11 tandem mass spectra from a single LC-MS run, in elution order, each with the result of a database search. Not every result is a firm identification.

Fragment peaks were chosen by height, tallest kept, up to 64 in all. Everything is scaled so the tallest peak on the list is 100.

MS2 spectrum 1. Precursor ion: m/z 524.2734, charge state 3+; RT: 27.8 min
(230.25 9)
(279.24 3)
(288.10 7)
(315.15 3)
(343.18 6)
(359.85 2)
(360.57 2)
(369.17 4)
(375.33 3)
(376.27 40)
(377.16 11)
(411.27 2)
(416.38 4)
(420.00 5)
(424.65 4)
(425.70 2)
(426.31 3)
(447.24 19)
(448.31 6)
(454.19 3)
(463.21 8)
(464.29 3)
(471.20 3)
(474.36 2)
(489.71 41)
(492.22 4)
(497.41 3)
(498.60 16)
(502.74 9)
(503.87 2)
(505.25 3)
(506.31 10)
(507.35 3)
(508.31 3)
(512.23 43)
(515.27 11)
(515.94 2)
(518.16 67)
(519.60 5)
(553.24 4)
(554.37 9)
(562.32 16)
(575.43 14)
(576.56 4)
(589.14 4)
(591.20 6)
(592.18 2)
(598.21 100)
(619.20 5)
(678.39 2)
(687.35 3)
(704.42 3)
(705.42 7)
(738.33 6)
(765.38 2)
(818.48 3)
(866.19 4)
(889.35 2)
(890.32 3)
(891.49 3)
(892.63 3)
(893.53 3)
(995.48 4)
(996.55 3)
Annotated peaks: 376.27 [y1 +K[TMT6plex]]; 447.24 [y2 +A]; 575.43 [y3 +Q]; 704.42 [y4 +E]; 892.63 [y6 +ST]; 678.39 [b4]; 765.38 [b5 +S]; 995.48 [b7 +TE]; 498.60 [b7++]; 562.32 [b8++ +Q]; 598.21 [b9++ +A]; 518.16 [prec-H2O+++]; 377.16 [y1 M+1]; 448.31 [y2 M+1]; 576.56 [y3 M+1]; 996.55 [b7 M+1]
Peptide call: [TMT6plex]-MEMGSTEQAK[TMT6plex] at M+1
Est. probability: 0.99
Mods: a TMT 6/10/11-plex tag on the N-terminus and a TMT 6/10/11-plex tag on K10 | Formula: C59[13C]8H114N14[15N]2O22S2 | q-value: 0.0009

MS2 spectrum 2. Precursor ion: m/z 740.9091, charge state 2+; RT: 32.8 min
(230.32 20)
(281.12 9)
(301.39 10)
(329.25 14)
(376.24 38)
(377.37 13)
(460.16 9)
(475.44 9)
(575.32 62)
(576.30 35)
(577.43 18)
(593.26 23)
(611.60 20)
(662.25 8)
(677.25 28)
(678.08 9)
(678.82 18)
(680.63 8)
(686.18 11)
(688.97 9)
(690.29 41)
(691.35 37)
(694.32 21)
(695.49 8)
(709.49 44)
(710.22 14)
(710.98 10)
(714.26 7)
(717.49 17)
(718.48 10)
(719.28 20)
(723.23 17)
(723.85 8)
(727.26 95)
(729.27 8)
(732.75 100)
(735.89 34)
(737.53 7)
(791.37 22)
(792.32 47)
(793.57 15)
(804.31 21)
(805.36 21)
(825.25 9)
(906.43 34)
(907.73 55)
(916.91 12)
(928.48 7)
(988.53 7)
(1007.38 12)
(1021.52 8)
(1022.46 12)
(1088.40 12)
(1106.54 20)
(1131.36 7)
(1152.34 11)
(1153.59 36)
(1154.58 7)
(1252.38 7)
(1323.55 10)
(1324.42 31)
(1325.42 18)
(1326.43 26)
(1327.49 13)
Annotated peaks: 376.24 [y1 +K[TMT6plex]]; 677.25 [y4 +TTV]; 791.37 [y5 +N]; 906.43 [y6 +N[Deamidated]]; 1021.52 [y7 +D]; 329.25 [b1 +[TMT6plex]-V]; 460.16 [b2 +M]; 575.32 [b3 +D]; 690.29 [b4 +N[Deamidated]]; 804.31 [b5 +N]; 988.53 [b7-H2O]; 1088.40 [b8-NH3]; 662.25 [a4]; 732.75 [prec-NH3++]; 377.37 [y1 M+1]; 678.08 [y4 M+1]
Peptide call: [TMT6plex]-VMDN[Deamidated]NTTVK[TMT6plex]
Est. probability: 0.95
Other possibilities: [TMT6plex]-VMDNN[Deamidated]TTVK[TMT6plex], 0.05
Too few site-determining ions to place the modification firmly.
Mods: a TMT 6/10/11-plex tag on the N-terminus, deamidation on N4 and a TMT 6/10/11-plex tag on K9 | Formula: C57[13C]8H111N13[15N]2O21S | Mass error: +1.9 ppm | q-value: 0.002

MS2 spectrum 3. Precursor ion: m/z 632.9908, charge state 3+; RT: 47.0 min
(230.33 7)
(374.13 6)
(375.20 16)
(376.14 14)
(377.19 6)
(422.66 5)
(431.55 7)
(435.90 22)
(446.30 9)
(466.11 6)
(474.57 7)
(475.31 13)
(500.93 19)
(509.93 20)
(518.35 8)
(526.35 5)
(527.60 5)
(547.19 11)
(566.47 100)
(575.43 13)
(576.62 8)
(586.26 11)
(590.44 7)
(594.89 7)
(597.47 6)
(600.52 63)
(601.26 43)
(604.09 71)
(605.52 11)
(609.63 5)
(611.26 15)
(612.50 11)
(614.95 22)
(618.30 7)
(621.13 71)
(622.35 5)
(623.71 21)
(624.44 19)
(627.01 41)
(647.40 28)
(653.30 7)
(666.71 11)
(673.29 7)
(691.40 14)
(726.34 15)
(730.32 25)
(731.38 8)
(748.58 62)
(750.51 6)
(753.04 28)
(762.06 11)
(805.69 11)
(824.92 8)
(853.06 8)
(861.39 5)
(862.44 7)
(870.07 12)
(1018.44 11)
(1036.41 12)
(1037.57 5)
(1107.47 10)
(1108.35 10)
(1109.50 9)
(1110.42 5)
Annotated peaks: 375.20 [y3 +SLR]; 446.30 [y4 +A]; 547.19 [y5 +T]; 691.40 [y7 +SG]; 748.58 [y8 +G]; 861.39 [y9 +L]; 518.35 [y11++ +SS]; 600.52 [b3 +[TMT6plex]-EQL]; 862.44 [b5 +M[Oxidation]N[Deamidated]]; 1036.41 [b7 +SS]; 575.43 [b8++ +L]; 604.09 [b9++ +G]; 647.40 [b10++ +S]; 726.34 [b12++ +GT]; 762.06 [b13++ +A]; 805.69 [b14++ +S]; 586.26 [y6-H2O]; 673.29 [y7-H2O]; 566.47 [b8-H2O++]; 594.89 [b9-H2O++]; 753.04 [b13-H2O++]; 853.06 [b15-H2O++]; 730.32 [b4-NH3 or y8-H2O]; 1018.44 [b7-H2O or y11-NH3]; 627.01 [prec-H2O+++]; 1037.57 [b7 M+1]
Peptide call: [TMT6plex]-EQLM[Oxidation]N[Deamidated]SSLGSGTASLR
Est. probability: 0.70
Other possibilities: [TMT6plex]-EQ[Deamidated]LM[Oxidation]NSSLGSGTASLR, 0.25
Too few site-determining ions to place the modification firmly.

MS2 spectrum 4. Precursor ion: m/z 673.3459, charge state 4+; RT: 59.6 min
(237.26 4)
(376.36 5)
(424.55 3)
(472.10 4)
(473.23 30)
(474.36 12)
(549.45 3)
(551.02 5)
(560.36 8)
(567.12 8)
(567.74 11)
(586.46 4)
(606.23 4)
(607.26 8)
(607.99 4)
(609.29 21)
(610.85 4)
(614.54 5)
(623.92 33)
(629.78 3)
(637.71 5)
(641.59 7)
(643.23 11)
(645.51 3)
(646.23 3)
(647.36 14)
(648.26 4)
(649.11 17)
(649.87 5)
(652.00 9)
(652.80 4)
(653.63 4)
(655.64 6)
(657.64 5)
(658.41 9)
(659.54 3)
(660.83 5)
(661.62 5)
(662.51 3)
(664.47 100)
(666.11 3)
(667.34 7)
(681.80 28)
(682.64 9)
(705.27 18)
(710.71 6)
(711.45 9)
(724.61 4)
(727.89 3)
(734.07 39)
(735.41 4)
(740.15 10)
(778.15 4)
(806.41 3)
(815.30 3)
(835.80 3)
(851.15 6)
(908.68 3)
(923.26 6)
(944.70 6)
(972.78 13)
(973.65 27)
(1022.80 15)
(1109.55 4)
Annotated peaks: 473.23 [y2 +PK[TMT6plex]]; 560.36 [y3 +S]; 647.36 [y4 +S]; 972.78 [b16++]; 623.92 [y10-H2O++]; 474.36 [y2 M+1]; 648.26 [y4 M+1]
Peptide call: [TMT6plex]-M[Oxidation]SESAPLPETHQFGEGVSSPK[TMT6plex] at M+1
Est. probability: 0.70
Other possibilities: other, 0.30

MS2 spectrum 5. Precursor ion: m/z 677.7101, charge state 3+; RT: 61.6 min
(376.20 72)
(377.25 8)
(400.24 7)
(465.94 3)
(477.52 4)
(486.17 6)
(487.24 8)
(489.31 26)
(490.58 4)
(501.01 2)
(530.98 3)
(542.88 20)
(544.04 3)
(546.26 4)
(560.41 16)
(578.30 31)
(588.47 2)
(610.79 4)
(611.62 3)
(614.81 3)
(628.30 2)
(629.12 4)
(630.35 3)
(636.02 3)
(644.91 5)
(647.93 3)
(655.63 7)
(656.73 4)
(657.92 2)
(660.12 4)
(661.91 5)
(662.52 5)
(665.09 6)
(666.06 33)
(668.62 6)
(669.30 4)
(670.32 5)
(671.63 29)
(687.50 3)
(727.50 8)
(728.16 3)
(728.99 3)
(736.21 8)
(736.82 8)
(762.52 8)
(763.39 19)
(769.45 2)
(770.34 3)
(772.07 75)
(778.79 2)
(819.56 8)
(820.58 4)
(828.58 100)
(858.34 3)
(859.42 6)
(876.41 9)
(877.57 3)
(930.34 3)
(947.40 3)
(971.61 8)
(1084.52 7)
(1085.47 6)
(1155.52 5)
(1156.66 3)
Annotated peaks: 376.20 [y1 +K[TMT6plex]]; 489.31 [y2 +L]; 560.41 [y3 +A]; 762.52 [y5 +SD]; 876.41 [y6 +N]; 947.40 [y7 +A]; 588.47 [y9++ +DL]; 400.24 [b2 +[TMT6plex]-AV]; 487.24 [b3 +S]; 769.45 [b6 +PAN]; 971.61 [b8 +SD]; 486.17 [b8++]; 1084.52 [b9 +L]; 542.88 [b9++]; 1155.52 [b10 +A]; 578.30 [b10++]; 736.82 [b13++ +NSD]; 772.07 [b14++ +A]; 828.58 [b15++ +L]; 859.42 [y6-NH3]; 819.56 [b15-H2O++]; 671.63 [prec-H2O+++]; 377.25 [y1 M+1]; 877.57 [y6 M+1]; 1085.47 [b9 M+1]; 1156.66 [b10 M+1]
Peptide call: [TMT6plex]-AVSPANSDLANSDALK[TMT6plex]
Est. probability: 0.99
Mods: a TMT 6/10/11-plex tag on the N-terminus and a TMT 6/10/11-plex tag on K16 | Formula: C81[13C]8H149N21[15N]2O30 | Mass error: +1.7 ppm | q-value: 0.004 | Specificity: one end was not made by the enzyme

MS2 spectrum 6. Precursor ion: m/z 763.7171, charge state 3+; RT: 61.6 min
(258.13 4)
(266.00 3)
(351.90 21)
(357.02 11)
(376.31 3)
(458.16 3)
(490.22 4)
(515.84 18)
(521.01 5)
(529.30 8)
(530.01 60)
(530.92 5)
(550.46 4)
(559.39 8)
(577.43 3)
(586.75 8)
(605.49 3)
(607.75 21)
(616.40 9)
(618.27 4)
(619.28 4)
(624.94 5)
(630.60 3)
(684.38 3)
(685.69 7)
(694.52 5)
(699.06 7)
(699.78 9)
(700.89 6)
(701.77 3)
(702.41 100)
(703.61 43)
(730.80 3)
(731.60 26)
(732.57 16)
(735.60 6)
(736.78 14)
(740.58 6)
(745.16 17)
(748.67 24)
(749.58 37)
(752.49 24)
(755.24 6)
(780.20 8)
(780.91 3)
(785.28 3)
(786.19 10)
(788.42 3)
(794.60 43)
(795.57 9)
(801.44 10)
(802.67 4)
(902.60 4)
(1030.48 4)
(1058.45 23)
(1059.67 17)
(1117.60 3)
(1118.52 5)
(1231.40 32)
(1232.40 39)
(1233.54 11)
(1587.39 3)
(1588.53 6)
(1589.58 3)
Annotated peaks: 376.31 [y1 +K[TMT6plex]]; 490.22 [y2 +N]; 605.49 [y3 +N[Deamidated]]; 702.41 [y4 +P]; 351.90 [y4++]; 801.44 [y5 +V]; 1058.45 [y7 +PC[Carbamidomethyl]]; 530.01 [y7++]; 586.75 [y8++ +N]; 630.60 [y9++ +S]; 694.52 [y10++ +Q]; 458.16 [b2 +[TMT6plex]-DI]; 618.27 [b3 +C[Carbamidomethyl]]; 731.60 [b4 +I]; 788.42 [b5 +G]; 902.60 [b6 +N]; 1030.48 [b7 +Q]; 515.84 [b7++]; 1117.60 [b8 +S]; 559.39 [b8++]; 1231.40 [b9 +N]; 616.40 [b9++]; 745.16 [b11++ +PC[Carbamidomethyl]]; 794.60 [b12++ +V]; 684.38 [y4-H2O]; 550.46 [b8-H2O++]; 607.75 [b9-H2O++ or b9-NH3++]; 732.57 [b4 M+1]
Peptide call: [TMT6plex]-DIC[Carbamidomethyl]IGNQSNPC[Carbamidomethyl]VPN[Deamidated]NK[TMT6plex]
Est. probability: 0.80
Other possibilities: [TMT6plex]-DIC[Carbamidomethyl]IGNQSNPC[Carbamidomethyl]VPNN[Deamidated]K[TMT6plex], 0.20
Too few site-determining ions to place the modification firmly.

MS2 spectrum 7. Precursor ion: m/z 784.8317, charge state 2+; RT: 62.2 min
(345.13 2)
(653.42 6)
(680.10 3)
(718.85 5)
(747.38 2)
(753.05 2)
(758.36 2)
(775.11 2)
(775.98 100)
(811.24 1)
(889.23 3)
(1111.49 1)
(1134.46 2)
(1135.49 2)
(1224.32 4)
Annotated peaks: 680.10 [y9]; 1224.32 [y15]; 345.13 [b1 +[TMT6plex]-D]; 758.36 [b6]; 889.23 [b7 +M]; 1134.46 [b10 +GGM]; 775.98 [prec-H2O++]; 1135.49 [b10 M+1]
Peptide call: [TMT6plex]-DPGMGAMGGMGGGMGG
Est. probability: 0.90
Mods: a TMT 6/10/11-plex tag on the N-terminus | Formula: C58[13C]4H102N17[15N]O21S4 | Mass error: +2.2 ppm | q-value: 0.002 | Specificity: one end was not made by the enzyme

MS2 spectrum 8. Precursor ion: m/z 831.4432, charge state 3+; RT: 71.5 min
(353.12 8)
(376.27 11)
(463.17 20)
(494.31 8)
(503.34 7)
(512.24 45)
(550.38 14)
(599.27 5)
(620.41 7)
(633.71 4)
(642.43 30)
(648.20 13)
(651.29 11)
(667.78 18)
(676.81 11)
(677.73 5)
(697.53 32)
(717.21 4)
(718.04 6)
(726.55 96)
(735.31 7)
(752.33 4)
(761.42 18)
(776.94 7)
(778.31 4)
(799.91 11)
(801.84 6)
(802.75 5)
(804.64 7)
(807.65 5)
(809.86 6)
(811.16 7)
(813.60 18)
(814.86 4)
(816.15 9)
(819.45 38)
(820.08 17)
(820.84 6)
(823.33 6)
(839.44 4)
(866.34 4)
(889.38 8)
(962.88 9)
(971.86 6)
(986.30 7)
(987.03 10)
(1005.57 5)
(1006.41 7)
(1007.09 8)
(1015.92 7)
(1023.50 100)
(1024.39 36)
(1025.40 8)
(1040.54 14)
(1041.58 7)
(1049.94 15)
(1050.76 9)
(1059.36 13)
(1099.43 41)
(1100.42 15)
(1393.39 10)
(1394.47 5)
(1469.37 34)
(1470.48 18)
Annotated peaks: 376.27 [y1 +K[TMT6plex]]; 463.17 [y2 +S]; 550.38 [y3 +S]; 651.29 [y4 +T]; 752.33 [y5 +T]; 839.44 [y6 +S]; 1023.50 [y8 +PS]; 512.24 [y8++]; 697.53 [y12++]; 866.34 [y16++]; 648.20 [b4]; 761.42 [b5 +L]; 889.38 [b7 +AG]; 986.30 [b8 +P]; 1099.43 [b9 +L]; 642.43 [b11++ +PS]; 1059.36 [b20++]; 1005.57 [y8-H2O]; 676.81 [b12-H2O++]; 726.55 [b13-H2O++]; 962.88 [b18-H2O++]; 1049.94 [b20-H2O++]; 1024.39 [y8 M+1]; 1100.42 [b9 M+1]
Peptide call: [TMT6plex]-SSEDLAGPLPSSVPSSTTSSK[TMT6plex]
Est. probability: 0.99
Mods: a TMT 6/10/11-plex tag on the N-terminus and a TMT 6/10/11-plex tag on K21 | Formula: C100[13C]8H180N24[15N]2O40 | Mass error: +0.7 ppm | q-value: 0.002

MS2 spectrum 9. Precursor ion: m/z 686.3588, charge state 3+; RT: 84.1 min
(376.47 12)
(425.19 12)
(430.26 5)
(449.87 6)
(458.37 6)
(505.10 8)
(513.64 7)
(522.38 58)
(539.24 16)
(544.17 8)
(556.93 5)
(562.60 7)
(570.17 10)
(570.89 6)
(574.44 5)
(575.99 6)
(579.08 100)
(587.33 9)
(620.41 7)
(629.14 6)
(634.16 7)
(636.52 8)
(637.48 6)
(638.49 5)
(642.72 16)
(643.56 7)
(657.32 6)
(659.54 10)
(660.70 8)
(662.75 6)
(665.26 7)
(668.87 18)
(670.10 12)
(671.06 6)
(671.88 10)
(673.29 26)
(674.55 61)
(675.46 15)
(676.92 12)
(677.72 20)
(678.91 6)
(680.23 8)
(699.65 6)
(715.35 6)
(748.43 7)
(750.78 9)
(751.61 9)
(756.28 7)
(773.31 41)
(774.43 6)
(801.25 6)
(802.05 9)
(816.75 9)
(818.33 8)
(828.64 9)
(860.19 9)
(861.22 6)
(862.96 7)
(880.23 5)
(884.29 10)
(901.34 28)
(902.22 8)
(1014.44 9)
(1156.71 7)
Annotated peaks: 425.19 [y3 +SYR]; 539.24 [y4 +N]; 773.31 [y6 +SF]; 901.34 [y7 +Q]; 1014.44 [y8 +L]; 430.26 [b2 +[TMT6plex]-SL]; 574.44 [b4 +SG]; 673.29 [b5 +V]; 522.38 [b8++ +QNQ]; 1156.71 [b9 +L]; 579.08 [b9++]; 642.72 [b10++ +Q]; 816.75 [b13++ +SFN]; 756.28 [y6-NH3]; 884.29 [y7-NH3]; 750.78 [b12-H2O++]; 774.43 [y6 M+1]; 902.22 [y7 M+1]
Peptide call: [TMT6plex]-SLSGVQNQLQSFNSYR
Est. probability: 0.99
Mods: a TMT 6/10/11-plex tag on the N-terminus | Formula: C86[13C]4H142N25[15N]O29 | Mass error: +0.2 ppm | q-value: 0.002 | Specificity: one end was not made by the enzyme

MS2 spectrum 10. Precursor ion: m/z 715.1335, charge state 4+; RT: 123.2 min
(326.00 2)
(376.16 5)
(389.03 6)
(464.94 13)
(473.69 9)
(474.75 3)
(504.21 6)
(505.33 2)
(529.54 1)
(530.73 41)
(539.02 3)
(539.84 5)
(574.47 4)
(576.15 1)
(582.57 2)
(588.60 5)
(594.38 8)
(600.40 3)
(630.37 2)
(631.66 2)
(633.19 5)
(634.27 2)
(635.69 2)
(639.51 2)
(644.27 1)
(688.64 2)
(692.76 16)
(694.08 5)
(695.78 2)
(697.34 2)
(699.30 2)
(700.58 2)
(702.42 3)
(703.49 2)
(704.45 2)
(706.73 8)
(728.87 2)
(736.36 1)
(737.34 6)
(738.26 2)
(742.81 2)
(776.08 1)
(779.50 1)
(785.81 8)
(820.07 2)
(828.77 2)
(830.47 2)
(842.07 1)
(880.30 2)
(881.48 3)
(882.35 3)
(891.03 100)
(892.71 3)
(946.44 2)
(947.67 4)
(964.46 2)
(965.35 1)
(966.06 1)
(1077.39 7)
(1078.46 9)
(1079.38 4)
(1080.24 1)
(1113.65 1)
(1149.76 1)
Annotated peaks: 376.16 [y1 +K[TMT6plex]]; 504.21 [y2 +Q]; 633.19 [y3 +E]; 600.40 [y8++]; 964.46 [b7]; 1077.39 [b8 +L]; 737.34 [b12++]; 692.76 [b11-H2O++ or y10++]; 505.33 [y2 M+1]; 634.27 [y3 M+1]; 965.35 [b7 M+1]
Peptide call: [TMT6plex]-AAEQM[Oxidation]STLPIDAPSPLENLEQK[TMT6plex] at M+1
Est. probability: 0.95
Mods: a TMT 6/10/11-plex tag on the N-terminus, oxidation on M5 and a TMT 6/10/11-plex tag on K22 | Formula: C118[13C]8H208N28[15N]2O42S | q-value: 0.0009

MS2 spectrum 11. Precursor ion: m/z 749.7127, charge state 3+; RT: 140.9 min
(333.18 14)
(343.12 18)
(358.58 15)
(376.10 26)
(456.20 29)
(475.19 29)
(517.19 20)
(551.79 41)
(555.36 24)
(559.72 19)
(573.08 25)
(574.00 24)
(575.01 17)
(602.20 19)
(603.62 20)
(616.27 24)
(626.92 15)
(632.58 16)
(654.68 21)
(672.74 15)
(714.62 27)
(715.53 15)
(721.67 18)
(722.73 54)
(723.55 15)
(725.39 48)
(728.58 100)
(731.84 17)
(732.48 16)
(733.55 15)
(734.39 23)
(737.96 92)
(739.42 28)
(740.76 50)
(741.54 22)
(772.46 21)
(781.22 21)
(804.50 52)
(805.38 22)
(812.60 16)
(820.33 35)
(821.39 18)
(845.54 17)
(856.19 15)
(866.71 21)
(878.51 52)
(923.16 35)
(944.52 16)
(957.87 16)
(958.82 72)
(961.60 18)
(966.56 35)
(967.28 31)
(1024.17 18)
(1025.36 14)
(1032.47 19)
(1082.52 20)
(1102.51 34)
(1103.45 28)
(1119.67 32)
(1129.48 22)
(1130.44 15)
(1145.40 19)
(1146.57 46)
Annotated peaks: 333.18 [y3 +GTR]; 517.19 [y5 +LA]; 1102.51 [y10]; 551.79 [y10++]; 714.62 [y13++ +PDL]; 602.20 [b4]; 820.33 [b6 +M[Oxidation]A]; 1032.47 [b8 +PD]; 1145.40 [b9 +L]; 475.19 [a3]; 821.39 [b6 M+1]; 1103.45 [y10 M+1]
Peptide call: [TMT6plex]-N[Deamidated]GTVM[Oxidation]APDLPEMLDLAGTR
Est. probability: 0.35
Other possibilities: [TMT6plex]-N[Deamidated]GTVMAPDLPEM[Oxidation]LDLAGTR, 0.10; other, 0.55
Too few site-determining ions to place the modification firmly.

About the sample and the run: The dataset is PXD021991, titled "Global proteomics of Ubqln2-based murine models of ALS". Species in the dataset: Homo sapiens and Mus musculus. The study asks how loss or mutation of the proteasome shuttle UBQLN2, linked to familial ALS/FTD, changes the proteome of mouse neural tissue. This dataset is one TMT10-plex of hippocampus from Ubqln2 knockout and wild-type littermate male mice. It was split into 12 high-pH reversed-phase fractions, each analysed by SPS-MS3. Conditions of this sample: material: hippocampus; tmt channels: Ubqln2 knockout and wild type littermates mixed; method: TMT10-plex SPS-MS3, Orbitrap Fusion; fraction: 2. Protease: trypsin. Fragmentation used: CID. MS2 resolution: low (0.5 m/z tolerance).